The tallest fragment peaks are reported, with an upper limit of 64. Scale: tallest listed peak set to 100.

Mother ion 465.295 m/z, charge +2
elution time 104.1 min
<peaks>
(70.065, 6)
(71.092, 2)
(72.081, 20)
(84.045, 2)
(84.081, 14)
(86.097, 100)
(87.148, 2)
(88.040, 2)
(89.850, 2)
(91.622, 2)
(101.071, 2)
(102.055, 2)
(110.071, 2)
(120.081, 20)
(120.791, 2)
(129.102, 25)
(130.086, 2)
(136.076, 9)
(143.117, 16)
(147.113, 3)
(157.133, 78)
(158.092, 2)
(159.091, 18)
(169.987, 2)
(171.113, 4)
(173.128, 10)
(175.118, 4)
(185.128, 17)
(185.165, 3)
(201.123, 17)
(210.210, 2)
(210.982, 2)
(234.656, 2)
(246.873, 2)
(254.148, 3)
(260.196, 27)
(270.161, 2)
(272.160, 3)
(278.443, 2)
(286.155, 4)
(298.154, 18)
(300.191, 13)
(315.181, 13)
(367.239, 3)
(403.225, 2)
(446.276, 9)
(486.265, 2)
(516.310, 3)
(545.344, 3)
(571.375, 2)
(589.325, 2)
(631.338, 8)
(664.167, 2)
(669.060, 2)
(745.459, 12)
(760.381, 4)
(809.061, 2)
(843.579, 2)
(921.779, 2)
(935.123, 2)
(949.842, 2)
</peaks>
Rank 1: AISLVWKL (likely, 70%); ALSIVWKL (unlikely, 25%)
Precursor neutral mass: 928.575 Da
Assigned peaks (top candidate):
| m/z | ion |
|---|---|
| 260.196 | y2+ +KL |
| 446.276 | y3+ +W |
| 545.344 | y4+ +V |
| 745.459 | y6+ +SL |
| 185.128 | b2+ +AI |
| 272.160 | b3+ +S |
| 254.148 | b3-H2O+ |
| 157.133 | a2+ |
| 173.128 | int. IS-CO |
| 201.123 | int. IS |
| 286.155 | int. VW |
| 300.191 | int. SLV |
| 315.181 | int. WK |
| 72.081 | Imm-V |
| 84.081 | Imm-K-NH3 |
| 86.097 | Imm-L/I |
| 159.091 | Imm-W |

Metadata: Sampled organism(s): Mytilus edulis. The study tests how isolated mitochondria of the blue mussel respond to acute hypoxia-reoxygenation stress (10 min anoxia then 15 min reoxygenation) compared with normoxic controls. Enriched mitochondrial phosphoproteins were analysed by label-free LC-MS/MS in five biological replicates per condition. Conditions of this sample: material: digestive gland mitochondria; extract: phosphoprotein enrichment; treatment: normoxic control. enzyme=trypsin. Recorded on Q Exactive.